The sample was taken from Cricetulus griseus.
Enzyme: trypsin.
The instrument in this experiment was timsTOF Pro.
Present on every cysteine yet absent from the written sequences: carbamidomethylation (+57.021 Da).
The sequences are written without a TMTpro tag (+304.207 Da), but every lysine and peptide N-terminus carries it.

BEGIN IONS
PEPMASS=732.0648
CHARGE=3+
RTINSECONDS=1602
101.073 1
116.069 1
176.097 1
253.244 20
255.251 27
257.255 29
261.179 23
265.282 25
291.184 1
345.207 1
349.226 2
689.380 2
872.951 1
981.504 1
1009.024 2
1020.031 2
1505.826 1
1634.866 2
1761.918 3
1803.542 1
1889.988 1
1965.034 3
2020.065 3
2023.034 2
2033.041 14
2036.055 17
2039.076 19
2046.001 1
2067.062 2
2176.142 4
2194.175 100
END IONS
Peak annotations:
ion	m/z
y9+	1505.83
y11+ +QQ	1761.92
b3+ +QQQ	689.38
b11+	2020.07
y11-NH3++	872.95
prec+	2194.18
Candidate: QQQQQQQEEQKR [fairly confident]
PTMs: only the fixed ones
Chemical formula: C78[13C]14H154N26[15N]4O31
Calculated monoisotopic mass: 2193.1747 Da
Precursor mass error: -1.0 ppm
Taxon: Cricetulus griseus
Stretches of unproven order: Q4-K11